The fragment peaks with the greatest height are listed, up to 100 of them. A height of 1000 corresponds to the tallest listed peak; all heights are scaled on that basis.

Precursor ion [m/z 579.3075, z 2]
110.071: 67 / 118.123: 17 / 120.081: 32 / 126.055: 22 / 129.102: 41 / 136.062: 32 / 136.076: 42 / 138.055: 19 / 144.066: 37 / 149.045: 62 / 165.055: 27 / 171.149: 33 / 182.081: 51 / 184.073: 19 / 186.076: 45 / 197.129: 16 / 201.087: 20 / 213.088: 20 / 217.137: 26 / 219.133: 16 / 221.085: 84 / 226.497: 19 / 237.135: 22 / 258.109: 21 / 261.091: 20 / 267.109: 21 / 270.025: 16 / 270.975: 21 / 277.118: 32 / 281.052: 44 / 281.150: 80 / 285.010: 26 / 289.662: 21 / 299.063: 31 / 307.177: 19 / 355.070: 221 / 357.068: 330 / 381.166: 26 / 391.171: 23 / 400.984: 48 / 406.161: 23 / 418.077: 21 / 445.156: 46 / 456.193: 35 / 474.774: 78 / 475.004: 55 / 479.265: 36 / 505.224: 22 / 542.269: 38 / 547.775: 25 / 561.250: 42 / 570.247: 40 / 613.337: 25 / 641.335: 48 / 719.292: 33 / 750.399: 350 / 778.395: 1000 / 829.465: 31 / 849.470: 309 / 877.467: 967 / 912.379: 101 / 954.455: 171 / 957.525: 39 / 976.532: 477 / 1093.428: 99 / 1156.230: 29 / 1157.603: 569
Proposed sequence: AEQGRVHVVY, probability 99%
Theoretical neutral mass: 1156.5989 Da
Precursor error: +1.3 ppm
Share of listed intensity explained: 65%
Bond coverage: 7 of 9
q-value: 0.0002
Protein: A disintegrin and metalloproteinase with thrombospondin motifs 2 (ADAMTS2, O95450)
Position in protein: 203-212
Residues whose order the peaks leave open: A1-E2, G4-R5
Peak annotations: imm(H) 110.071, imm(Y) 136.076, y1 182.081, b2 201.087, internal VH 237.135, internal EQ 258.109, y2 281.150, y8++ 479.265, b5 542.269, a6 613.337, b6 641.335, a7 750.399, b7 778.395, y7 829.465, a8 849.470, b8 877.467, y8 957.525, b9 976.532, precursor 1157.603

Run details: The sample under study is from Homo sapiens. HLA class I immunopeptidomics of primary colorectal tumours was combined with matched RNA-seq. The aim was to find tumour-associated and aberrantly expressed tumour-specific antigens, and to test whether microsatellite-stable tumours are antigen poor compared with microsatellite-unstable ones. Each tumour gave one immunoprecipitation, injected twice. The sample: material: primary tumor tissue (rectum); clinical group: rectum adenocarcinoma; extract: HLA class I peptides (W6/32 immunoprecipitation). The samples were not digested with a protease. MS/MS acquired on Orbitrap Ascend.